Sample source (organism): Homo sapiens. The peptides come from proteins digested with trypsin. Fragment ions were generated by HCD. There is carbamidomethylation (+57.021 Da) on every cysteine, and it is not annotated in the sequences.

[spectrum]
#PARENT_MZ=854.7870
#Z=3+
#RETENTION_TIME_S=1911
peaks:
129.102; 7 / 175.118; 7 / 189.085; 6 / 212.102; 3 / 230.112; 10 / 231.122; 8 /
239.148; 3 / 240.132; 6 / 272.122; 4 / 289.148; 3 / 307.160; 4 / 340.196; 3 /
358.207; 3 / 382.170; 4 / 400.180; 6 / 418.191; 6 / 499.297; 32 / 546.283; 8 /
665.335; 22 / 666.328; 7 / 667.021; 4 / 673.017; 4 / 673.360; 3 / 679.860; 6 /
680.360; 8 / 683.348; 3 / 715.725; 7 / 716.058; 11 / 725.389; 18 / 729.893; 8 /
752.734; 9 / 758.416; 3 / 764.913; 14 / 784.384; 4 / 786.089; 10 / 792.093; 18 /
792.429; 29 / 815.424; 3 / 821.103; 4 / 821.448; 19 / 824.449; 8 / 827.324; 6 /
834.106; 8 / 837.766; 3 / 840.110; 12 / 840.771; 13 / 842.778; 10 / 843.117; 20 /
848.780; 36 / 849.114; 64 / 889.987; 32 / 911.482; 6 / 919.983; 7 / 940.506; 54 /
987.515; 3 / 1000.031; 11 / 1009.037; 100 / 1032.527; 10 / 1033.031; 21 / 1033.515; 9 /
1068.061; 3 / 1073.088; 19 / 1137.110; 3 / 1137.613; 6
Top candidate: TSTQKHTHLAVSFGRSVPEAPVGR 0.99
Modifications: none
Calculated mass: 2561.3463 Da
Precursor mass error: -2.8 ppm
Taxon: Homo sapiens
Fragment assignments:
mz,ion
175.118,y1
499.297,y5
725.389,y7
824.449,y8
911.482,y9
679.860,y13^2+
764.913,y15^2+
821.448,y16^2+
889.987,y17^2+
940.506,y18^2+
1009.037,y19^2+
1073.088,y20^2+
1137.110,y21^2+
792.093,y22^3+
821.103,y23^3+
189.085,b2
418.191,b4
546.283,b5
683.348,b6
784.384,b7
1032.527,b19^2+
1068.061,b20^2+
1000.031,y19-18^2+
272.122,b3-18
400.180,b4-18
665.335,b6-18
666.328,b6-17
848.780,parent-18^3+
849.114,parent-17^3+
212.102,internal-TQ-18
230.112,internal-TQ
340.196,internal-TQK-18
358.207,internal-TQK
680.360,y13^2+ iso1
792.429,y22^3+ iso1
1033.031,b19^2+ iso1
1137.613,y21^2+ iso1